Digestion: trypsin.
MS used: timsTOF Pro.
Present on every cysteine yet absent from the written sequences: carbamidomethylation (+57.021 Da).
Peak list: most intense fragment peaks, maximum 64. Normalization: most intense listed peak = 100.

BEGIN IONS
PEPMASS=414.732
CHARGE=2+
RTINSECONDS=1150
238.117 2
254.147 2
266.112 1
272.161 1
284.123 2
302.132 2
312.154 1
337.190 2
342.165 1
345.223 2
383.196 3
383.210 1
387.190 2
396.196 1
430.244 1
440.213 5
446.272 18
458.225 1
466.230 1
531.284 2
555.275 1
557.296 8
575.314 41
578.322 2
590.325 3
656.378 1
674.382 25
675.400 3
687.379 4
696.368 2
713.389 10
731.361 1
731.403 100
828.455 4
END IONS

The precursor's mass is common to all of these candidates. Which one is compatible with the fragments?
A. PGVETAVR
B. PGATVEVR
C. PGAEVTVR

(A)

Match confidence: near certain, 99%
Identified fragments: 254.147 b3, 272.161 int. TAV, 284.123 int. ETA-18, 302.132 int. ETA, 345.223 y3, 383.196 b4, 446.272 y4, 466.230 b5-18, 555.275 b6, 557.296 y5-18, 575.314 y5, 656.378 y6-18, 674.382 y6, 713.389 y7-18, 731.403 y7, 828.455 prec